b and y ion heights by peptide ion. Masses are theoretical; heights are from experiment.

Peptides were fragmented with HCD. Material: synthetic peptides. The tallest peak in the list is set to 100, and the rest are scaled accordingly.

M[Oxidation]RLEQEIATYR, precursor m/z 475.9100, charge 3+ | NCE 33
175.119	14	y1
273.639	3	b4 2+
304.144	4	b2
337.668	8	b5 2+
338.182	10	y2
402.189	5	b6 2+
417.228	5	b3
439.230	30	y3
510.267	100	y4
546.270	28	b4
623.351	29	y5
674.329	22	b5
752.394	11	y6
803.372	42	b6
880.452	1	y7
916.456	2	b7

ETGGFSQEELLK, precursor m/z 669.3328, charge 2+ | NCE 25
147.113	24	y1
231.098	15	b2
260.197	18	y2
288.119	2	b3
345.140	4	b4
373.281	12	y3
423.732	2	y7 2+
492.209	6	b5
497.266	10	y8 2+
502.324	11	y4
525.777	3	y9 2+
554.288	10	y10 2+
604.812	10	y11 2+
631.366	22	y5
707.299	1	b7
759.425	26	y6
846.457	100	y7
965.385	1	b9
993.525	16	y8
1050.547	10	y9
1078.469	2	b10
1107.568	41	y10
1191.553	2	b11

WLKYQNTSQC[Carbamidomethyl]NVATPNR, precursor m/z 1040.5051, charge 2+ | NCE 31
300.171	31	b2
386.215	100	y3
487.262	41	y4
558.299	37	y5
591.329	28	b4
657.368	8	y6
719.388	11	b5
890.923	88	y15 2+
931.441	24	y8
1059.500	13	y9
1146.532	40	y10
1247.580	36	y11
1361.623	45	y12
1489.681	31	y13
1652.745	24	y14

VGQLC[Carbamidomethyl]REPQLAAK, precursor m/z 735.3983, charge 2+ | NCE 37
147.113	91	y1
157.097	12	b2
218.150	100	y2
285.156	52	b3
289.187	37	y3
402.271	17	y4
422.211	16	b7 2+
470.737	23	b8 2+
534.766	71	b9 2+
591.308	14	b10 2+
627.382	21	y6
714.372	16	b6
843.414	68	b7
1068.526	74	b9
1072.557	19	y9
1181.609	22	b10
1185.641	24	y10
1252.647	24	b11
1323.684	20	b12

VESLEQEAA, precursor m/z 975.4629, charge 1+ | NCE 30
161.092	25	y2
229.118	72	b2
290.135	9	y3
316.150	100	b3
418.193	35	y4
429.234	38	b4
547.236	7	y5
558.277	55	b5
686.336	41	b6
747.352	6	y7
815.378	46	b7
886.415	15	b8

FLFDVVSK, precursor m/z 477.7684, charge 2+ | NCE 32
147.113	5	y1
234.145	37	y2
261.160	21	b2
333.213	26	y3
347.692	1	y6 2+
432.282	21	y4
547.309	20	y5
694.377	100	y6
807.461	21	y7

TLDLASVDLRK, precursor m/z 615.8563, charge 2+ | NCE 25
147.113	6	y1
215.139	58	b2
303.214	5	y2
330.166	100	b3
359.216	2	y6 2+
394.735	5	y7 2+
416.298	36	y3
443.250	22	b4
451.277	25	y8 2+
508.790	82	y9 2+
514.287	20	b5
531.325	23	y4
542.803	3	b10 2+
565.332	17	y10 2+
601.319	4	b6
630.393	21	y5
700.388	2	b7
717.425	82	y6
788.462	78	y7
815.415	5	b8
901.547	23	y8
1016.573	68	y9
1084.600	4	b10

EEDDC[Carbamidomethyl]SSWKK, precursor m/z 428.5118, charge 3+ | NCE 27
147.113	17	y1
274.663	8	y4 2+
275.208	8	y2
318.179	11	y5 2+
398.195	47	y6 2+
455.708	41	y7 2+
461.287	8	y3
513.221	100	y8 2+
548.319	15	y4
577.743	8	y9 2+
635.351	22	y5
795.382	11	y6
910.409	2	y7